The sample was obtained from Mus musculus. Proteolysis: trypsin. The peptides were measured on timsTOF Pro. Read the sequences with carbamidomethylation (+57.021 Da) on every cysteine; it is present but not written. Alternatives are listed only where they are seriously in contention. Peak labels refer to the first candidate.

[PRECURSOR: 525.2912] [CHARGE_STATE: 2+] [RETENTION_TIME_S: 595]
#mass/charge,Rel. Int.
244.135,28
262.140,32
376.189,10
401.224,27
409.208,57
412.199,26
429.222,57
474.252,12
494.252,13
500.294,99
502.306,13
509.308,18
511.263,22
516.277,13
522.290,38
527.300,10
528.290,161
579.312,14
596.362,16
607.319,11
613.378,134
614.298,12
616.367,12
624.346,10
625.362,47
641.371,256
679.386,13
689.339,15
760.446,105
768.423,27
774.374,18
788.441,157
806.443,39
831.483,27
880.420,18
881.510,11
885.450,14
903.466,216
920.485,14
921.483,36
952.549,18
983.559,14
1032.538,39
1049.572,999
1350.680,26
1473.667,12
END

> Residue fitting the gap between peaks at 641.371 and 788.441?
Difference 147.070, in line with phenylalanine (F) (residue mass 147.068).

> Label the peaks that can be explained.
y2 +DK at 262.140, y3 +F at 409.208, y4 +L at 522.290, y7 +GQV at 806.443, b4 at 429.222, b5 +V at 528.290, b6 +L at 641.371, b7 +F at 788.441, b8 +D at 903.466, b4-NH3 at 412.199, b5-NH3 at 511.263, b6-NH3 at 624.346, b8-H2O at 885.450, a4 at 401.224, a5 at 500.294, a6 at 613.378, a7 at 760.446, precursor-H2O++ at 516.277, precursor at 1049.572, internal-LFD at 376.189

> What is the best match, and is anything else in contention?
SRGQVLFDK 99%